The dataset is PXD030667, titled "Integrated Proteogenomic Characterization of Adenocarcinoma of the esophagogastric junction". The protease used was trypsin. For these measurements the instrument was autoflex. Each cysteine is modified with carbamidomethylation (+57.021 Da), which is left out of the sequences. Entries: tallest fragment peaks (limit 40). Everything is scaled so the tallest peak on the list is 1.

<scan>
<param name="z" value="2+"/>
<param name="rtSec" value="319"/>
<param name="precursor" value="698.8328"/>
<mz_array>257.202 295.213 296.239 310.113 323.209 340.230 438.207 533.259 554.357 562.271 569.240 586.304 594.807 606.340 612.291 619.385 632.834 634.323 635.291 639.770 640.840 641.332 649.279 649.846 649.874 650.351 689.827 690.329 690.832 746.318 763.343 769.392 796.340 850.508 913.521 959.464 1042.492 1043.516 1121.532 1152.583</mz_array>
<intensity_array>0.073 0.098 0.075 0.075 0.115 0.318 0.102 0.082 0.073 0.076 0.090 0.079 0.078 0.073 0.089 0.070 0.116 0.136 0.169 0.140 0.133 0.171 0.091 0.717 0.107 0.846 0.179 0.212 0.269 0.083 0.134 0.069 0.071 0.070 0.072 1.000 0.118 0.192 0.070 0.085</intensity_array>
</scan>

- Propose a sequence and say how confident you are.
  KKT[Phospho]PVTEQEEK, probability 99%

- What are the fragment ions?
  b2 257.202 | int KT[Phospho] 310.113 | b3-H3PO4 340.230 | b3 438.207 | y4 533.259 | b5 634.323 | precursor-H3PO4^2 649.846 | precursor-H3PO4^2 iso1 650.351 | precursor-H2O^2 689.827 | precursor-NH3^2 690.329 | precursor-NH3^2 iso1 690.832 | y6-NH3 746.318 | y6 763.343 | y8 959.464 | y9-H3PO4 1042.492 | b9 1121.532 | b10-H3PO4 1152.583

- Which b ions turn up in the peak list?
  b2, b3, b5 and b9.

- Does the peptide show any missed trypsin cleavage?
  n = 2; after K1 and K2.